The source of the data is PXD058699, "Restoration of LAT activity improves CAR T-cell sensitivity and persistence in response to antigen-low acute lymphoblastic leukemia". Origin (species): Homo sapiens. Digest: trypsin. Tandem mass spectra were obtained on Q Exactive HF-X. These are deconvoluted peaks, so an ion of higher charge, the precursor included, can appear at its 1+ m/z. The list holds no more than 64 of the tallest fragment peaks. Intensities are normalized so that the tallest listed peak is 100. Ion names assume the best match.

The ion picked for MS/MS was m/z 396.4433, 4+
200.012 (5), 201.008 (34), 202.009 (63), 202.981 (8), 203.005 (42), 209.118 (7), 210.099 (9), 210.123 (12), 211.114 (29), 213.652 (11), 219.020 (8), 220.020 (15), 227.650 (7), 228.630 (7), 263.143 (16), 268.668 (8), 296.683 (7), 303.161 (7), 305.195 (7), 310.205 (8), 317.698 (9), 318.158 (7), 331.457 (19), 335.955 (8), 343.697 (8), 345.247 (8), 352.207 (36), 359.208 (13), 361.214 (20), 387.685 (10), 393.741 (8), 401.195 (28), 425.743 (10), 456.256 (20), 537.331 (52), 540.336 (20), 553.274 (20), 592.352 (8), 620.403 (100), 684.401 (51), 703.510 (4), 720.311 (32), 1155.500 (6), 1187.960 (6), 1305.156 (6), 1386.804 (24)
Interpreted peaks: 227.65 (b3++), 317.70 (b5-H3PO4++), 318.16 (b4++), 401.20 (b6-H3PO4++), 425.74 (y7-H3PO4++), 537.33 (b4-H3PO4), 620.40 (y5-CH4SO), 684.40 (y5)
Ranking:
- R[+6.0201]R[+6.0201]ET[+79.9663]PS[+79.9663]PR[+6.0201]PM[+15.9949]R[+6.0201]	80%
Measured neutral mass: 1581.744 Da